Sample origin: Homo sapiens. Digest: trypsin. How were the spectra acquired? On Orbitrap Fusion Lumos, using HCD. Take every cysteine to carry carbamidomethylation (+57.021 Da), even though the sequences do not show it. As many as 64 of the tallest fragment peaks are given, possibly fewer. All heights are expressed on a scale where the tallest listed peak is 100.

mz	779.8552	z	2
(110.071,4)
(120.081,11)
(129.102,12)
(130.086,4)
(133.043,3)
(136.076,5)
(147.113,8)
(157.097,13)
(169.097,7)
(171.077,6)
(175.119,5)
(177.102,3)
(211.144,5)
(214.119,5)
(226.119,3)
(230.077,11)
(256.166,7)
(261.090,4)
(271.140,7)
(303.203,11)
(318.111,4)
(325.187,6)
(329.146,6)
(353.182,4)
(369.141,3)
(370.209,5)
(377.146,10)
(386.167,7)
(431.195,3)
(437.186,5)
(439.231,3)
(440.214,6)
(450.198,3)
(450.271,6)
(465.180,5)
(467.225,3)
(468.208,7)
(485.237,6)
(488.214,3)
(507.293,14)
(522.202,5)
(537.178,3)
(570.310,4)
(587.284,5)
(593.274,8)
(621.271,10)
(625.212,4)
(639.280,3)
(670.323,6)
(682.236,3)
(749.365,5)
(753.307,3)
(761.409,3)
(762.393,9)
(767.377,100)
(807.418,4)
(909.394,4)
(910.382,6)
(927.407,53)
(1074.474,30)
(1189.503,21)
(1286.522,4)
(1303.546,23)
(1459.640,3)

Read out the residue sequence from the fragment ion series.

Precursor m/z 779.8552, charge 2+, neutral mass 1557.696 Da.

In the y series, reading runs from the C-terminus and begins at water plus a proton (19.018):
y1 147.113: +128.095 = K
y? 303.203: +156.090 = maybe R, or G + V; order not shown
y? 450.271: +147.068 = F
y? 507.293: +57.022 = G
y? 670.323: +163.030 = M(+31.99)
y? 767.377: +97.054 = P
y? 927.407: +160.030 = C(+57.02)
y? 1074.474: +147.067 = F
y? 1189.503: +115.029 = D
y? 1303.546: +114.043 = N
y? 1459.640: +156.094 = maybe R, or G + V; order not shown
Last y ion to whole peptide (MH+): 99.06 = V

b ladder as read from the N-terminus, with a proton (1.007) as the base:
b? 157.097: +156.090 = maybe R, or G + V; order not shown
b? 256.166: +99.069 = V
b? 370.209: +114.043 = N
b? 485.237: +115.028 = D

Across the two ladders, b 157.097 to the complement of y 1459.640: 57.03 = G

Partial sequence: VGVNDFCPM[Dioxidation]GF(156.090 Da)K.

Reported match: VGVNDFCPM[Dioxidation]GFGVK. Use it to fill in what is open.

156.090: GV, 156.090 by calculation
Its calculated mass is 1557.696 Da, and the precursor gives 1557.696.

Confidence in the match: 90%
Ion assignments:
147.113  y1
303.203  y3
450.271  y4
507.293  y5
670.323  y6
767.377  y7
927.407  y8
1074.474  y9
1189.503  y10
1303.546  y11
1459.640  y13
157.097  b2
256.166  b3
370.209  b4
485.237  b5
130.086  y1-NH3
910.382  y8-NH3
1286.522  y11-NH3
353.182  b4-NH3
467.225  b5-H2O
468.208  b5-NH3
129.102  a2
214.119  internal VN
230.077  internal ND
261.090  internal PM[Dioxidation]
271.140  internal GVN
318.111  internal PM[Dioxidation]G
329.146  internal VND
377.146  internal NDF
386.167  internal GVND
465.180  internal PM[Dioxidation]GF
522.202  internal PM[Dioxidation]GFG
537.178  internal NDFC
621.271  internal PM[Dioxidation]GFGV
120.081  Imm-F
133.043  Imm-C(cam)